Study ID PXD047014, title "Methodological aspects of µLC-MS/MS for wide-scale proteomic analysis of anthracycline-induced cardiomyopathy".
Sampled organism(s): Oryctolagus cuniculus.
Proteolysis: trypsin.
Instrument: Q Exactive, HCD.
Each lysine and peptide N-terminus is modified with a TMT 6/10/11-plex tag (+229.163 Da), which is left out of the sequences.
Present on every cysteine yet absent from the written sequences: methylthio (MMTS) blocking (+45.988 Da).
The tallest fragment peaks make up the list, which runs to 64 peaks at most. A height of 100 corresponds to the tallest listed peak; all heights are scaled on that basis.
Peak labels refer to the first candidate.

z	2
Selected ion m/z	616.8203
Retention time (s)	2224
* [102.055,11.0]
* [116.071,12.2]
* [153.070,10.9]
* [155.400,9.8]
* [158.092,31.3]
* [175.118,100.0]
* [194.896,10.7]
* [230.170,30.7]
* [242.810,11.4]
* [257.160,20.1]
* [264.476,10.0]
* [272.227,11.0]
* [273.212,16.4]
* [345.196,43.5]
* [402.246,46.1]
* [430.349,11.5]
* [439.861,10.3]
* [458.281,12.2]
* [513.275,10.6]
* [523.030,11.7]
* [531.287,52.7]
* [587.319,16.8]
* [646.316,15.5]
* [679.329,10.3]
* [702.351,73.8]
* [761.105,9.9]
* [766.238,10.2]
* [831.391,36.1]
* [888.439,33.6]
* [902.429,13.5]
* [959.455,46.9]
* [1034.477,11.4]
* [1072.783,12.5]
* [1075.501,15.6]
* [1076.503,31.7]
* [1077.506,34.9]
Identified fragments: 175.118: y1 +R, 402.246: y4 +AGV, 531.287: y5 +E, 646.316: y6 +D, 888.439: y8 +LE, 345.196: b1 +D, 458.281: b2 +L, 587.319: b3 +E, 702.351: b4 +D, 831.391: b5 +E, 902.429: b6 +A, 959.455: b7 +G, 158.092: y1-NH3, 257.160: y2-NH3, 513.275: y5-H2O, 102.055: Imm-E, 230.170: cleaved tag
Proposed peptide: DLEDEAGVR (99%)
Mods: only the fixed ones; Monoisotopic mass: 1231.6247 Da; Precursor mass error: +1.1 ppm; Explained intensity: 69%; Backbone bonds with an ion: 8 of 8; Protein's organism: Oryctolagus cuniculus; Order not fixed by the main ion series: none